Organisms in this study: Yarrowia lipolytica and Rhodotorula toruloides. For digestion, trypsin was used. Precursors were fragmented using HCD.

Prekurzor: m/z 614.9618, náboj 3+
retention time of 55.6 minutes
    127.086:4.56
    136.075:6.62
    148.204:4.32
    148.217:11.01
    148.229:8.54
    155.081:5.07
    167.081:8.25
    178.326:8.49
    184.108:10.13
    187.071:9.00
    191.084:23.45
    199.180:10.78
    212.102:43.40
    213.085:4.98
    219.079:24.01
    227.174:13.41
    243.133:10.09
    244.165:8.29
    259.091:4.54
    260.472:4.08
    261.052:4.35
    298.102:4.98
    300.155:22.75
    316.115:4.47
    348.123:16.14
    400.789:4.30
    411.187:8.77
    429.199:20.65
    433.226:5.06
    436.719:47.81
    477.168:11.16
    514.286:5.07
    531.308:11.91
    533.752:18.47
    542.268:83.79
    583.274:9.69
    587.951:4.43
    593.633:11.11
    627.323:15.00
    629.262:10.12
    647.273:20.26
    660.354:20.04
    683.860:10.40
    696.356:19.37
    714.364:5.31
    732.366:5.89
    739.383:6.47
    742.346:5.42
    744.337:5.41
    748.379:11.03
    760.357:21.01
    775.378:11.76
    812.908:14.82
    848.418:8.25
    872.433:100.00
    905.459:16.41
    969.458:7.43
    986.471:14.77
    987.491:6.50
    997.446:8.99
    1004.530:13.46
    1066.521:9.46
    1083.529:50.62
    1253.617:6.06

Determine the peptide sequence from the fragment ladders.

Precursor m/z 614.9618, charge 3+, neutral mass 1841.864 Da.

y series, read from the C-terminus, beginning at water plus a proton (19.018):
y2 244.165: +225.147 = a gap that fits K + P (order open)
y4 531.308: +287.143 = a gap that fits M + R, or T + W (order open)
y5 660.354: +129.046 = E
y6 775.378: +115.024 = D
y7 872.433: +97.055 = P
y8 986.471: +114.038 = N
y9 1083.529: +97.058 = P
y11 1253.617: +170.088 = a gap that fits A + V, or G + L/I (order open)
Remainder from the last y ion to MH+: 589.25 = a gap (residues unknown)

b-ion ladder, read starting at the N-terminus, from a single proton (1.007):
b2 219.079: +218.072 = a gap that fits A + M(+15.99), or M + S (order open)
b3 348.123: +129.044 = E
b4 477.168: +129.045 = E
b6 647.273: +170.105 = a gap that fits A + V, or G + L/I (order open)
b7 760.357: +113.084 = L/I

Given the precursor mass, the b ion at 477.168 and the y ion at 1253.617 break bonds that are 113.09 apart: L/I
Given the precursor mass, the b ion at 647.273 and the y ion at 1253.617 break bonds that are 57.01 apart: G

Reading, N- to C-terminus: [218.072 Da]EELGLPNPDE[287.143 Da][225.147 Da] (unresolved stretches are given as masses). Each L may be isoleucine.

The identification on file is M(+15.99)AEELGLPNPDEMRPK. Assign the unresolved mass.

218.072 = M(+15.99)A (calculated 218.073)
287.143 = MR (calculated 287.142)
225.147 = PK (calculated 225.148)
Calculated mass 1841.865 Da; observed 1841.864 Da.

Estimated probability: 0.99
Peak assignments: b2-64 = 155.081, internal PN-28 = 184.108, a2 = 191.084, internal PN = 212.102, b2 = 219.079, internal EL = 243.133, y2 = 244.165, internal EE = 259.091, internal ELG = 300.155, b3 = 348.123, internal EELG = 429.199, y7^2 = 436.719, b4 = 477.168, y4-17 = 514.286, y4 = 531.308, y9-17^2 = 533.752, y9^2 = 542.268, b6-64 = 583.274, prec-64^3 = 593.633, y11^2 = 627.323, b6-18 = 629.262, b6 = 647.273, y5 = 660.354, y12^2 = 683.860, b7-64 = 696.356, a7 = 732.366, y13-18^2 = 739.383, b7-18 = 742.346, y13^2 = 748.379, b7 = 760.357, y6 = 775.378, y14^2 = 812.908, y15^2 = 848.418, y7 = 872.433, y8-17 = 969.458, y8 = 986.471, y9 = 1083.529, y11 = 1253.617